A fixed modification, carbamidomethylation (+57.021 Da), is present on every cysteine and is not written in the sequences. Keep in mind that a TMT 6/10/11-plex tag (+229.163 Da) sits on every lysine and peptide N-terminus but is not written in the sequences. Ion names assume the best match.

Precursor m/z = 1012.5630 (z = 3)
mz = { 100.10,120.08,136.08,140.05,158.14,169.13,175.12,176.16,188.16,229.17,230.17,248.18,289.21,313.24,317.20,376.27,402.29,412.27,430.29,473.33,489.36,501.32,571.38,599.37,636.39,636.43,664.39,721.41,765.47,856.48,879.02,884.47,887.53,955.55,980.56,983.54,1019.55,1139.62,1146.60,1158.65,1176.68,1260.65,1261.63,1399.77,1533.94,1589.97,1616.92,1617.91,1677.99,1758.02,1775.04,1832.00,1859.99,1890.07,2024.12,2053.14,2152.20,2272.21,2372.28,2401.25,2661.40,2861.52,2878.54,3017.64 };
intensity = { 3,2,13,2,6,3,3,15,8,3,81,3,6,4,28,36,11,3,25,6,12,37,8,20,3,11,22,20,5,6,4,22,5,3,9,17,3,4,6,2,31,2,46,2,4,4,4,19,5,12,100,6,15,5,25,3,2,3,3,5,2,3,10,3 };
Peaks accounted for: y1+ +K (376.27), y2+ +I (489.36), y3+ +F (636.43), y4+ +E (765.47), y6+ +TN (980.56), y8+ +PV (1176.68), y9+ +K (1533.94), y11+ +SG (1677.99), y12+ +P (1775.04), y13+ +D (1890.07), y14+ +Y (2053.14), y15+ +V (2152.20), y17+ +GY (2372.28), b1+ +S (317.20), b2+ +I (430.29), b3+ +A (501.32), b4+ +Y (664.39), b5+ +G (721.41), b6+ +Y (884.47), b7+ +V (983.54), b8+ +Y (1146.60), b9+ +D (1261.63), b13+ (1859.99), y12-NH3+ (1758.02), y12-H2O++ (879.02), b2-H2O+ (412.27), b15-H2O++ (1019.55), a1+ (289.21), a2+ (402.29), a3+ (473.33), a4+ (636.39), a6+ (856.48), a7+ (955.55), a13+ (1832.00), PSGK internal (599.37), imm F (120.08), imm Y (136.08), cleaved tag (230.17)
Match: SIAYGYVYDPSGKPVTNEFIK
Confidence: very high
Formula: C134[13C]12H222N27[15N]3O39
Theoretical neutral mass: 3034.6624 Da
Error: +1.6 ppm
Backbone bonds with an ion: 17 of 20
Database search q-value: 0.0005
Species: Nematostella vectensis
Measured neutral mass: 3034.667 Da
Order not shown by the fragments: S11-G12, P14-V15, T16-N17

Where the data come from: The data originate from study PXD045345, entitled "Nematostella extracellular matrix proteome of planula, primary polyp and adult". The analysed material came from Nematostella vectensis. Digested with trypsin. Mass spectrometer used: Q Exactive.